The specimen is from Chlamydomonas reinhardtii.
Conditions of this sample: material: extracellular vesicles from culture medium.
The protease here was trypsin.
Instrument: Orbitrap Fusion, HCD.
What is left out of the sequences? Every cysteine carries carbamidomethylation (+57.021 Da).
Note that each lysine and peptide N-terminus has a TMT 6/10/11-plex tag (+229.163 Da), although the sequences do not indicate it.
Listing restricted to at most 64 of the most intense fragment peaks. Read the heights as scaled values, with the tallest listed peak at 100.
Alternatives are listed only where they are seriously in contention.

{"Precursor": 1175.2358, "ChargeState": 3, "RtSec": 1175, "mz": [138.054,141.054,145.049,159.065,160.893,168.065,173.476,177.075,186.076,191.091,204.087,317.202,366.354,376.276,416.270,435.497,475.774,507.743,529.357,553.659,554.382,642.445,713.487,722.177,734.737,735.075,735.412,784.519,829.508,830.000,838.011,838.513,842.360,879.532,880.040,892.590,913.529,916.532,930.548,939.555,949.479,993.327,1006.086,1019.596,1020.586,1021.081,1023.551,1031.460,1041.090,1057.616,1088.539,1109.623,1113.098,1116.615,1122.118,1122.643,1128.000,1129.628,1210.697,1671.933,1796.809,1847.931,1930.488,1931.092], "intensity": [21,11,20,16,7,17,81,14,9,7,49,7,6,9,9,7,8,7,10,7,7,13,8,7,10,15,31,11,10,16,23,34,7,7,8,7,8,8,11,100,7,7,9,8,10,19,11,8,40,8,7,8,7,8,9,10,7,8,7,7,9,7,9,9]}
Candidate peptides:
1) SVIIAAANSTAAK, glycosylated (about 1849 Da of glycan, composition uncertain) | highly likely
Observed mass: 3522.686 Da
Fragment ions: HexNAc fragment oxonium at 138.054, HexNAc-2H2O oxonium at 168.065, HexNAc-H2O oxonium at 186.076, HexNAc oxonium at 204.087, b1 at 317.202, y1 at 376.276, b2 at 416.270, b3 at 529.357, b4 at 642.445, b5 at 713.487, b6 at 784.519, Y0++ at 838.011, Y0++ M+1 at 838.513, Y1++ at 939.555, Y2++ at 1041.090, Y3++ at 1122.118, y10-NH3 at 1129.628, b11-H2O at 1210.697